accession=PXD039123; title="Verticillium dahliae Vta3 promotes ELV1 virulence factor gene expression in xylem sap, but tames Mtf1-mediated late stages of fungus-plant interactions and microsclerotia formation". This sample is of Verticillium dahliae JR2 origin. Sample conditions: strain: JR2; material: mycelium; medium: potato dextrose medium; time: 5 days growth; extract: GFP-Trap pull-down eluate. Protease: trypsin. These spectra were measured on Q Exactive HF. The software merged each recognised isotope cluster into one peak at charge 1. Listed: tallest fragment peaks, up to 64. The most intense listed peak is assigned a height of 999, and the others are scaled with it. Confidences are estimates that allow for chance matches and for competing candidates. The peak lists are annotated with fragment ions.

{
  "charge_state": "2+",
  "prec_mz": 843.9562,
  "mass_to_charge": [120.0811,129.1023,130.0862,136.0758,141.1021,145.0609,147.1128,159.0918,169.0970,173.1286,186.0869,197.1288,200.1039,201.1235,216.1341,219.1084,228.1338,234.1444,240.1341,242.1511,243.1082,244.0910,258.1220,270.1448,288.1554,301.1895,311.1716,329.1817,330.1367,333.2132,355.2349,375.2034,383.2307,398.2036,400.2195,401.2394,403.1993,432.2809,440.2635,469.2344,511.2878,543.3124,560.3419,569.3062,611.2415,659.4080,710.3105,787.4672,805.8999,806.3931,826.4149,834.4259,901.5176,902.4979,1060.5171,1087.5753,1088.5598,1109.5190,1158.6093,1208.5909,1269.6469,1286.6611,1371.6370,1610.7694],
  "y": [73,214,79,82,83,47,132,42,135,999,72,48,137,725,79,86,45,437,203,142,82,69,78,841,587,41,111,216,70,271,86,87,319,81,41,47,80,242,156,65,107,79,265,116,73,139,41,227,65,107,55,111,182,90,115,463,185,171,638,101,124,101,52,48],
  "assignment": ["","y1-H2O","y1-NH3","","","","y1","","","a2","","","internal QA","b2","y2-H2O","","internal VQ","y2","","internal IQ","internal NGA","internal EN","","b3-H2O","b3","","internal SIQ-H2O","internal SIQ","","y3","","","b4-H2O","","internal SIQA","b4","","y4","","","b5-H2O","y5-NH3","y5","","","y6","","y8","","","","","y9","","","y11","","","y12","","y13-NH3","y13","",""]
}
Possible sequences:
1. SISIQAGENGAVQVVSK (prob. 0.99)
Theoretical neutral mass: 1685.8948 Da; Precursor error: +1.8 ppm; Matched intensity: 73%; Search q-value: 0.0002; Protein: Ribosomal eL28/Mak16 domain-containing protein (BJF96_g4611, A0A2J8DQP3); Location: 59-75; Species: Verticillium dahliae; Measured neutral mass: 1685.898 Da